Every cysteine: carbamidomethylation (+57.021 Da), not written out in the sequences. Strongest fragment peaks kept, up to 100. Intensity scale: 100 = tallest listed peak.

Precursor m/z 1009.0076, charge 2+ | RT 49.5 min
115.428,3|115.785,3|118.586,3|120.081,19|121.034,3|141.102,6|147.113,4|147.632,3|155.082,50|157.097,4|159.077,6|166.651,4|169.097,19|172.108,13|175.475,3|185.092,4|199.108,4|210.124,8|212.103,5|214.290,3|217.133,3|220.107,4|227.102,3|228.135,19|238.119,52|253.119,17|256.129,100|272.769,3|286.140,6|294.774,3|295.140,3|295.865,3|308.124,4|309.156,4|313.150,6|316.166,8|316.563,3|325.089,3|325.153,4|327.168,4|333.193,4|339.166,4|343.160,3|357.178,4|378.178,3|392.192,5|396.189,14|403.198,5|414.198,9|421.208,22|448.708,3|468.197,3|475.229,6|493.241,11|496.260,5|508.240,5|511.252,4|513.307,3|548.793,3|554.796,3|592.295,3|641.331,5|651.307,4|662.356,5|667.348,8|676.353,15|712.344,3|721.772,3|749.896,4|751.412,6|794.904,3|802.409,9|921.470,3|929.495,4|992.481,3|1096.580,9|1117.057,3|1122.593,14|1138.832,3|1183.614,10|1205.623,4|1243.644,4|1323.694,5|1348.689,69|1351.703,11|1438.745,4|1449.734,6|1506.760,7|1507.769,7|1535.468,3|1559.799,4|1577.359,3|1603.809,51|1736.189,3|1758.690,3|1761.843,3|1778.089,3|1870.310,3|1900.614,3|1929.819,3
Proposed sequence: ASPGTPGTPELRPTFSPAFS - firm, 99%
Mods: none | Precursor mass error: +2.7 ppm | Share of listed intensity explained: 67% | Bond coverage: 11 of 19 | Protein: LIM domain-binding protein 3 (LDB3, O75112) | Protein positions: 128-147 | Order taken from the database: A1-S2, P9-E10, L11-F15, P17-A18, F19-S20
Annotated peaks:
ion	m/z
b(3)	256.129
y(12)	1348.689
b(3)-H2O	238.119
y(15)	1603.809
internal PG	155.082
y(4)	421.208
a(3)	228.135
imm F	120.081
internal PA	169.097
y(2)	253.119
b(5)-H2O	396.189
y(10)	1122.593
b(6)-H2O	493.241
b(5)	414.198
y(15)++	802.409
internal PAF	316.166
y(14) iso1	1507.769
y(14)	1506.760
b(2)	159.077
internal PA-CO	141.102
b(4)	313.150
y(13)	1449.734
y(4)-H2O	403.198
y(5)	508.240
internal SP	185.092
b(6)	511.252
internal TP	199.108
b(8)-H2O	651.307
internal TPGT	357.178
b(13)-H2O	1243.644
internal SP-CO	157.097
b(4)-H2O	295.140
internal SPGT	343.160
y(9)-NH3	992.481
internal PE	227.102

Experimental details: Organism(s): Homo sapiens. Sample details: clinical group: histologically normal; time: adult; material: heart; extract: SDS-PAGE gel protein fractionation; method: gel fractionation, LTQ Orbitrap Velos; fraction: 21. Fragmentation used: HCD.